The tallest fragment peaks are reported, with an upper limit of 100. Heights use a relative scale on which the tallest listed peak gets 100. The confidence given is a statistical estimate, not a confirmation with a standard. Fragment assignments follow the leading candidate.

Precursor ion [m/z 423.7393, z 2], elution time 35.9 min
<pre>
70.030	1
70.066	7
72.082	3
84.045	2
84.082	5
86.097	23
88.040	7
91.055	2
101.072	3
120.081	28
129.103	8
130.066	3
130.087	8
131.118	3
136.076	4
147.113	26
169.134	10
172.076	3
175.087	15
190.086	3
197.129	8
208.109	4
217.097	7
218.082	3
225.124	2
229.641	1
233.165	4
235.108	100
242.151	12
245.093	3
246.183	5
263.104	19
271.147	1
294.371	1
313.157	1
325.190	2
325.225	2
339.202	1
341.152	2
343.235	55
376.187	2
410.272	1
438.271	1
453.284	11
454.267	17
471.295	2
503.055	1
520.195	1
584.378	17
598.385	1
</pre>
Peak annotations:
  147.113 y1
  246.183 y2
  343.235 y3
  471.295 y4
  584.378 y5
  263.104 b2
  376.187 b3
  129.103 y1-H2O
  130.087 y1-NH3
  325.225 y3-H2O
  453.284 y4-H2O
  454.267 y4-NH3
  245.093 b2-H2O
  88.040 a1
  235.108 a2
  169.134 int PV-CO
  197.129 int PV
  242.151 int LQ
  325.190 int QPV
  339.202 int LQP
  438.271 int LQPV
  70.066 Imm-P
  72.082 Imm-V
  84.045 Imm-Q-NH3
  84.082 Imm-K-NH3
  86.097 Imm-L/I
  101.072 Imm-Q
  120.081 Imm-F
Interpretation: DFLQPVK, 99%
PTMs: none
Precursor error: -0.8 ppm
Bond coverage: 5 of 6
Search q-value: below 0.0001
Residues the ladder does not order: D1-F2

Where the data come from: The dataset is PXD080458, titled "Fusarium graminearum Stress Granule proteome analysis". organism=Fusarium graminearum. Proteins were digested with trypsin. For these measurements the instrument was Q Exactive.